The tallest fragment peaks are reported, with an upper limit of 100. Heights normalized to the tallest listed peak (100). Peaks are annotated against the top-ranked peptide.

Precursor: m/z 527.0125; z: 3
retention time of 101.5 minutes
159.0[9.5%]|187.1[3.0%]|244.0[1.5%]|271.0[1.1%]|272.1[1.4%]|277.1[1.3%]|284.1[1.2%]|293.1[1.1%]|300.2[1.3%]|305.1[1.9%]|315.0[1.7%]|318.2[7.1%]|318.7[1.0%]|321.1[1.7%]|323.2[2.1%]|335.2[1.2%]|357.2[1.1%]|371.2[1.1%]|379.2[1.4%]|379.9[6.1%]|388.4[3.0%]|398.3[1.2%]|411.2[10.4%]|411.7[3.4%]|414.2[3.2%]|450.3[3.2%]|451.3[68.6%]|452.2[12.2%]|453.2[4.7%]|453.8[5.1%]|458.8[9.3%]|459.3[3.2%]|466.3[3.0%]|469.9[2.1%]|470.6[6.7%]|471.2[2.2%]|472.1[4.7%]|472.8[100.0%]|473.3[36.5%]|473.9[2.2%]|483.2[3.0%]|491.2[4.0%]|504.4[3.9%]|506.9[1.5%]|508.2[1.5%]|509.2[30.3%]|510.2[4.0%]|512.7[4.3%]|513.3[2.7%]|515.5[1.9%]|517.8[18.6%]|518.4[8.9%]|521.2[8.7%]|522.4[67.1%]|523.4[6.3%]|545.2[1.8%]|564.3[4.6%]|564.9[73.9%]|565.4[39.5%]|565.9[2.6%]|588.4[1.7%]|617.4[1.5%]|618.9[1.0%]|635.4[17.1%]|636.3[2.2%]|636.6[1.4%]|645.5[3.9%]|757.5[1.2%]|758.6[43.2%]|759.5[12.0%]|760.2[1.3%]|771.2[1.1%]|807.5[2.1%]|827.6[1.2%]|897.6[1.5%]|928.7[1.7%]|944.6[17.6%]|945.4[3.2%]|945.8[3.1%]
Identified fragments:
159.0	imm W
318.2	y3++
323.2	b4++
379.9	b5++
411.2	y4++
451.3	y1
452.2	y1 isotope
458.8	y5-H2O++
472.8	b6++
504.4	y2-H2O
521.2	prec-H2O+++
522.4	y2
523.4	y2 isotope
564.9	b8++
635.4	y3
636.3	y3 isotope
645.5	b4
758.6	b5
759.5	b5 isotope
944.6	b6
945.4	b6 isotope
Call: [+304.2071]-LGIGLWLAK[+304.2071] (confident, 99%)
Elemental formula: C64[13C]14H129N13[15N]4O16; Precursor mass error: +0.2 ppm; Share of listed intensity explained: 65%; Order not fixed by the main ion series: L1-G4

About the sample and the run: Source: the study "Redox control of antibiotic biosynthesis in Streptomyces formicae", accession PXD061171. The sample was taken from Streptomyces formicae. Sample conditions: material: whole-cell biomass; medium: SFM agar; time: 5 days growth. Proteins were proteolysed with trypsin. Mass spectrometer: Orbitrap Eclipse. Fragmentation method: CID. Fragments were measured at unit resolution, so match them within 0.5 m/z.